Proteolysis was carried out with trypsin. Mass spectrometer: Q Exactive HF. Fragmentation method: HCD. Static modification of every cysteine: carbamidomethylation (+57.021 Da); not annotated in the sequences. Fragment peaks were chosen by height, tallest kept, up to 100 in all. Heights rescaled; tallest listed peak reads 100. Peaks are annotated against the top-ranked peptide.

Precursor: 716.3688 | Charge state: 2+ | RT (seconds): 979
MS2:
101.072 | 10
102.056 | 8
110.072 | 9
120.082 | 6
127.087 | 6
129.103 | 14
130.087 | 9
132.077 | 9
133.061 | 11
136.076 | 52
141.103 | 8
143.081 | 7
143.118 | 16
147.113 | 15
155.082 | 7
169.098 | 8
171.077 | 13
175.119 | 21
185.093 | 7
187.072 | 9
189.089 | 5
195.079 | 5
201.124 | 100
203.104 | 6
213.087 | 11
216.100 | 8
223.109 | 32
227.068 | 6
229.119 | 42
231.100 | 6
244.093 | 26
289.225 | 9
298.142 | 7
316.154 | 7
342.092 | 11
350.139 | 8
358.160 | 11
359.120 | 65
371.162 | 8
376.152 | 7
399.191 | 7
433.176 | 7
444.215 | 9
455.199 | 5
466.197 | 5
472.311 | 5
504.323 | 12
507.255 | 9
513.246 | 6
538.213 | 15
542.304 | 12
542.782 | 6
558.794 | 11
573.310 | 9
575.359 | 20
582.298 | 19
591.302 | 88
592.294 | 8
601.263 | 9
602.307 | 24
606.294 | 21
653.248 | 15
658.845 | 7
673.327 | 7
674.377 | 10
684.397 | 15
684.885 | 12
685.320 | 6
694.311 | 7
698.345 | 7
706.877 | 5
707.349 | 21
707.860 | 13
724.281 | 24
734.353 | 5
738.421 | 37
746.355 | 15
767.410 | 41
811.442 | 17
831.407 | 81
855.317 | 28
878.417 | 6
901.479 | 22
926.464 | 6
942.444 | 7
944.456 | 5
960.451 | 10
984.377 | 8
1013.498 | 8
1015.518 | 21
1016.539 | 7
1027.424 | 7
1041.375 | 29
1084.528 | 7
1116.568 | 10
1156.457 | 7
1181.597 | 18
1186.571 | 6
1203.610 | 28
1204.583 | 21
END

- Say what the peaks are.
  101.072 [Imm-Q], 129.103 [y1-H2O], 130.087 [y1-NH3], 136.076 [Imm-Y], 147.113 [y1], 201.124 [a2], 229.119 [b2], 289.225 [y2], 298.142 [b3-H2O], 316.154 [b3], 399.191 [b4-H2O], 466.197 [internal STNY], 504.323 [y4], 558.794 [y9 2+], 575.359 [y5], 602.307 [y10 2+], 658.845 [y11 2+], 694.311 [b6], 707.349 [prec-H2O 2+], 707.860 [prec-NH3 2+], 738.421 [y6], 901.479 [y7], 1015.518 [y8], 1116.568 [y9], 1186.571 [y10-NH3], 1203.610 [y10]

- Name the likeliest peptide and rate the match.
  1. DISTNYYASQK[Methyl]K, probability 0.90

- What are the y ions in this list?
  y1, y2, y4, y5, y6, y7, y8, y9, y10 and y11.

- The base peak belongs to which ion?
  m/z 201.124 represents a2, namely the first 2 residues (DI), charge 1+, minus CO.

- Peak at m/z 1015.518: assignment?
  The ion observed at m/z 1015.518 is y8. It represents the last 8 residues (NYYASQKK), charge 1+.